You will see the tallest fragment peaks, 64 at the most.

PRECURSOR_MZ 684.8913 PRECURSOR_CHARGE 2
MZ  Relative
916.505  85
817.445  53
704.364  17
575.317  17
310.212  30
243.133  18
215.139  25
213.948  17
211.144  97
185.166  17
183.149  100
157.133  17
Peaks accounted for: 575.32 y6, 704.36 y7 +E, 817.45 y8 +L, 916.51 y9 +V, 243.13 b2 +IE, 215.14 a2, 183.15 internal PI-CO, 211.14 internal PI, 310.21 internal PIV
Top hit: IEPIVLETANAAK
Chance of being right: 0.90
Could also be: none in contention
Mods: none; Theoretical neutral mass: 1367.7660 Da; Explained intensity: 89%; Backbone bonds with an ion: 5 of 12; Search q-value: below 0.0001; Stretches of unproven order: I1-E2, P3-I4, T8-K13

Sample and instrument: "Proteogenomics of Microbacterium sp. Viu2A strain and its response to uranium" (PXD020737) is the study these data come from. The biological material was derived from Microbacterium sp. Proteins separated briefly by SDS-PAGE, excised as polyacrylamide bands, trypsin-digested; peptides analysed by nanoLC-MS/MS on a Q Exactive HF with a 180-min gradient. Sample details: strain: Viu2A. The digestion used trypsin. Measurements were performed with Q Exactive HF as the instrument.